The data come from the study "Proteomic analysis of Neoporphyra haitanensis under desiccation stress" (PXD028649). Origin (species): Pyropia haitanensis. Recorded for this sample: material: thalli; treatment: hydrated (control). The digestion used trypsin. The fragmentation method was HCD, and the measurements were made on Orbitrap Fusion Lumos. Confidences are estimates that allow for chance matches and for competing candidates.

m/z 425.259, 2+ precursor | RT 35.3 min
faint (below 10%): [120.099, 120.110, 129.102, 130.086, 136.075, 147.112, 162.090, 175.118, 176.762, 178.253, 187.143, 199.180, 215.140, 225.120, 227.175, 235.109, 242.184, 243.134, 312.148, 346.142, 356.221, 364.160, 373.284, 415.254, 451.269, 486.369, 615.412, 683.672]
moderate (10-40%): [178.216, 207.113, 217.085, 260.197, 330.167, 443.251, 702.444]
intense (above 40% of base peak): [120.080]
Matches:
1. FSELILK: 99%
Molecular formula: C41H68N8O11; Matched intensity: 86%; Backbone bonds with an ion: 6 of 6; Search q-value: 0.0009; Precursor neutral mass: 848.503 Da
Interpreted peaks: 120.080 imm. F | 129.102 y1-H2O | 130.086 y1-NH3 | 147.112 y1 | 199.180 int(LI-CO) | 207.113 a2 | 215.140 int(EL-CO) | 217.085 int(SE) | 227.175 int(LI) | 235.109 b2 | 243.134 int(EL) | 260.197 y2 | 330.167 int(SEL) | 346.142 b3-H2O | 356.221 int(ELI) | 364.160 b3 | 373.284 y3 | 443.251 int(SELI) | 486.369 y4 | 615.412 y5 | 702.444 y6